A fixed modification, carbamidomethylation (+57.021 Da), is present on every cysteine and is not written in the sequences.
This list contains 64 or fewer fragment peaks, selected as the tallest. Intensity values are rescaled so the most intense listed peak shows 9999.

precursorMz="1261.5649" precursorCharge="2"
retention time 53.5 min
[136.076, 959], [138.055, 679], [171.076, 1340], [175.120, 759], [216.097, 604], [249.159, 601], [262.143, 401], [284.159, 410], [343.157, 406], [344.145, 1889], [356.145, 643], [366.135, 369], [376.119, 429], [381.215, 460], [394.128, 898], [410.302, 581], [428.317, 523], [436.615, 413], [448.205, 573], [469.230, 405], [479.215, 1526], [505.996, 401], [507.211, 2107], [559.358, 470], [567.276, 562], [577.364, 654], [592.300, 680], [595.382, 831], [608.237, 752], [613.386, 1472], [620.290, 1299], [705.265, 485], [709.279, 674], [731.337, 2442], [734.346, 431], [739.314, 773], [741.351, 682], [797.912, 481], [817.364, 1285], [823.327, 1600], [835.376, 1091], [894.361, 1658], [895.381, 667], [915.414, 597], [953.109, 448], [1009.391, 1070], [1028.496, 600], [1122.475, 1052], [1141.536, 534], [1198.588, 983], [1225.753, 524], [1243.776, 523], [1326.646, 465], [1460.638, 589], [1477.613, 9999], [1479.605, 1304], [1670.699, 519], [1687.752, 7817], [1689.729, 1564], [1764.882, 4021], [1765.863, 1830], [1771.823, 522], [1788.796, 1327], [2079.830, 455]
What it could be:
  LDDYLNTPLPEEIDANTCGEDK [99%]
Elemental formula: C106H164N26O43S
Theoretical neutral mass: 2521.1166 Da
Error: -0.5 ppm
Share of listed intensity explained: 58%
Backbone bonds with an ion: 14 of 21
From protein: Chloride intracellular channel protein 5 (CLIC5, Q9NZA1)
Residues: 307-328
Stretches of unproven order: L1-D3, P8-L9, P10-E12, G19-E20, D21-K22
Fragment matches:
[136.076, 959] "Imm-Y", [138.055, 679] "n/a", [171.076, 1340] "n/a", [175.120, 759] "n/a", [216.097, 604] "int(NT)", [249.159, 601] "n/a", [262.143, 401] "y2", [284.159, 410] "n/a", [343.157, 406] "n/a", [344.145, 1889] "b3", [356.145, 643] "int(PEE)", [366.135, 369] "n/a", [376.119, 429] "n/a", [381.215, 460] "n/a", [394.128, 898] "int(DDY)", [410.302, 581] "n/a", [428.317, 523] "n/a", [436.615, 413] "n/a", [448.205, 573] "y4", [469.230, 405] "int(LPEE)", [479.215, 1526] "a4", [505.996, 401] "n/a", [507.211, 2107] "b4", [559.358, 470] "n/a", [567.276, 562] "n/a", [577.364, 654] "n/a", [592.300, 680] "a5", [595.382, 831] "n/a", [608.237, 752] "y5", [613.386, 1472] "n/a", [620.290, 1299] "b5", [705.265, 485] "n/a", [709.279, 674] "y6", [731.337, 2442] "n/a", [734.346, 431] "b6", [739.314, 773] "y13(2+)", [741.351, 682] "n/a", [797.912, 481] "n/a", [817.364, 1285] "b7-H2O", [823.327, 1600] "y7", [835.376, 1091] "b7", [894.361, 1658] "y8", [895.381, 667] "n/a", [915.414, 597] "b8-NH3", [953.109, 448] "n/a", [1009.391, 1070] "y9", [1028.496, 600] "b9-NH3", [1122.475, 1052] "y10", [1141.536, 534] "n/a", [1198.588, 983] "n/a", [1225.753, 524] "n/a", [1243.776, 523] "n/a", [1326.646, 465] "n/a", [1460.638, 589] "n/a", [1477.613, 9999] "y13", [1479.605, 1304] "n/a", [1670.699, 519] "n/a", [1687.752, 7817] "y15", [1689.729, 1564] "n/a", [1764.882, 4021] "n/a", [1765.863, 1830] "n/a", [1771.823, 522] "n/a", [1788.796, 1327] "y16", [2079.830, 455] "n/a"

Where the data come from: Species sampled: Homo sapiens. Recorded for this sample: material: laser-microdissected glomeruli (FFPE kidney biopsy). Proteolysis was carried out with trypsin.